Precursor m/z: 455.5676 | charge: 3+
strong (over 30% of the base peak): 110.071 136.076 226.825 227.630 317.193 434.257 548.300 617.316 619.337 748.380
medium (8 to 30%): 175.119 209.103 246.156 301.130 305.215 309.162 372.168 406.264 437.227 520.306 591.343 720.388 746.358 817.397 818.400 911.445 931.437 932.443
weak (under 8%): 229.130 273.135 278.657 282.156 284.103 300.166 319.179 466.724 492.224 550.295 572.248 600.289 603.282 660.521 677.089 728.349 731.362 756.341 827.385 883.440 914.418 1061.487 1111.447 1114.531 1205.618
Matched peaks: [(110.071, "immonium H"), (136.076, "immonium Y"), (175.119, "y1"), (209.103, "int. HA"), (227.630, "y4++"), (229.130, "y2-NH3"), (246.156, "y2"), (273.135, "y7+++"), (300.166, "y3-NH3"), (301.130, "int. YH"), (305.215, "intact tag"), (309.162, "y5++"), (317.193, "y3"), (372.168, "int. YHA"), (406.264, "a1"), (434.257, "b1"), (437.227, "y4-NH3"), (520.306, "a2"), (548.300, "b2"), (591.343, "a3"), (600.289, "y5-NH3"), (617.316, "y5"), (619.337, "b3"), (720.388, "a4"), (728.349, "y6-H2O"), (746.358, "y6"), (748.380, "b4"), (817.397, "y7"), (911.445, "b5"), (914.418, "y8-NH3"), (931.437, "y8"), (932.443, "y8 isotope")]
Rank 1: [TMTpro]-ENAEYHAAR
Match confidence: confident, 99%
Mods: a TMTpro tag on the N-terminus
Molecular formula: C52[13C]7H90N16[15N]2O19
Monoisotopic mass: 1363.6805 Da
Precursor mass error: +0.3 ppm
Explained intensity: 87%
Order not fixed by the main ion series: none

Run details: Protease for the digest: trypsin. Analysis was carried out on Orbitrap Fusion Lumos.